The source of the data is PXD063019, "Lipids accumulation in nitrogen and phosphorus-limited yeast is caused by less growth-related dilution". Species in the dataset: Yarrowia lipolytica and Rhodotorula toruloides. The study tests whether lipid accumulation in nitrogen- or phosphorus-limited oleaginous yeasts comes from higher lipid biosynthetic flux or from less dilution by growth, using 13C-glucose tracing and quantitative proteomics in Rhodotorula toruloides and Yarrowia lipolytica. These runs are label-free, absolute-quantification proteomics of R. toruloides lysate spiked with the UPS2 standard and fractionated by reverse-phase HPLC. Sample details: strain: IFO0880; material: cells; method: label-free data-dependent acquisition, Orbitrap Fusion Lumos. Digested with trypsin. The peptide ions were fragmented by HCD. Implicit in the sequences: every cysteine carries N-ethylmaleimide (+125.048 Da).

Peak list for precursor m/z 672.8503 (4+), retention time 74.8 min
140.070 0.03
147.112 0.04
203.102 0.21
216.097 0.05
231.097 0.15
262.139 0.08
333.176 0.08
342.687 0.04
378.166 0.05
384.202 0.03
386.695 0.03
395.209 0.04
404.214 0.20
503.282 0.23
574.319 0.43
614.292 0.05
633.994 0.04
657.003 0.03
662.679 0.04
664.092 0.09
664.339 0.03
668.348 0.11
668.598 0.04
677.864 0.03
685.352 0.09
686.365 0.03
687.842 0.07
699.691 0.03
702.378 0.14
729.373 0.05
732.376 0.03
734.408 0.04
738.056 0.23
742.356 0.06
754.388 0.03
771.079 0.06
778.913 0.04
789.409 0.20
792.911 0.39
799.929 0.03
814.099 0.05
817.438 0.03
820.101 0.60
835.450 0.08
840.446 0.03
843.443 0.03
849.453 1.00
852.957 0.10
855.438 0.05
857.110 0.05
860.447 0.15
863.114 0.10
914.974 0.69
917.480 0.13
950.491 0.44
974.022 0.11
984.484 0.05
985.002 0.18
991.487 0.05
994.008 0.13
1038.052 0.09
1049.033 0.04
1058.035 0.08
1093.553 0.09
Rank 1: TEFVHQLEAYRPIIMASQAVAADK (99%)
Mods: none; Elemental formula: C120H190N32O36S; Precursor mass error: -0.8 ppm; Bond coverage: 21 of 23; Measured neutral mass: 2687.372 Da; Residues the ladder does not order: Y10-R11, P12-I13
Fragment ions: 147.112 y1, 203.102 a2, 216.097 SQ internal, 231.097 b2, 262.139 y2, 333.176 y3, 342.687 y7-H2O^2, 378.166 b3, 384.202 FVH internal, 386.695 y8-NH3^2, 395.209 y8^2, 404.214 y4, 503.282 y5, 574.319 y6, 614.292 b5, 633.994 b16^3, 668.348 p-H2O^4, 668.598 p-NH3^4, 685.352 y7-NH3, 687.842 b11^2, 702.378 y7, 729.373 b19^3, 738.056 y20^3, 742.356 b6, 771.079 y21^3, 789.409 y8, 792.911 b13^2, 817.438 y15^2, 820.101 y22^3, 840.446 b14-H2O^2, 849.453 b14^2, 852.957 y16^2, 855.438 b7, 860.447 y9, 863.114 y23^3, 914.974 b15^2, 917.480 y17^2, 950.491 b16^2, 974.022 y18^2, 984.484 b8, 985.002 b17-H2O^2, 991.487 y10, 994.008 b17^2, 1038.052 y19^2, 1049.033 b18-H2O^2, 1058.035 b18^2, 1093.553 b19^2